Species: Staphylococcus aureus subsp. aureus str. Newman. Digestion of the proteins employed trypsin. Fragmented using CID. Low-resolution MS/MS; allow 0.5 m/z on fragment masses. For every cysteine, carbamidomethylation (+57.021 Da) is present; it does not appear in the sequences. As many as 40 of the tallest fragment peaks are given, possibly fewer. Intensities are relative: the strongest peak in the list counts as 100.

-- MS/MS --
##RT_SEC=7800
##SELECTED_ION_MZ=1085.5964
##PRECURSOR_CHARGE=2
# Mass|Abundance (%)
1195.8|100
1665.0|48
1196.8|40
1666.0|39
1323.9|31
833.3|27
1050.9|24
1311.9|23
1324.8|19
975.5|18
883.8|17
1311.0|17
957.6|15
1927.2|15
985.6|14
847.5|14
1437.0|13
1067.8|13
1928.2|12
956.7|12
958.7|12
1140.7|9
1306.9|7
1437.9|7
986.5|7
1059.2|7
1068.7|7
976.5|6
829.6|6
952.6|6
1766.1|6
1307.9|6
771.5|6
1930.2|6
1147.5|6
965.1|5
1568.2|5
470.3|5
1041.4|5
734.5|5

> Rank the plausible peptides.
IQYTPMLQPITIEGELVPK
Chance of being right: 0.99

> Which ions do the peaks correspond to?
734.5 b_6; 771.5 y_7; 829.6 b_7-H2O; 833.3 y_15(2+); 847.5 b_7; 883.8 y_16(2+); 957.6 b_8-H2O; 965.1 y_17(2+); 975.5 b_8; 976.5 b_8 isotope; 985.6 y_9; 986.5 y_9 isotope; 1195.8 y_11; 1196.8 y_11 isotope; 1306.9 y_12-NH3; 1307.9 y_12-NH3 isotope; 1323.9 y_12; 1324.8 y_12 isotope; 1437.0 y_13; 1437.9 y_13 isotope; 1665.0 y_15; 1666.0 y_15 isotope; 1766.1 y_16; 1927.2 b_17; 1928.2 b_17 isotope

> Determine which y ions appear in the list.
y7, y9, y11, y12, y13, y15, y16 and y17.

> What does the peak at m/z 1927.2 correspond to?
m/z 1927.2 is labelled b_17, which refers to the first 17 residues (IQYTPMLQPITIEGELV), charge 1+.

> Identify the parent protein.
3-phosphoshikimate 1-carboxyvinyltransferase (aroA, A6QH15), residues 296 to 314.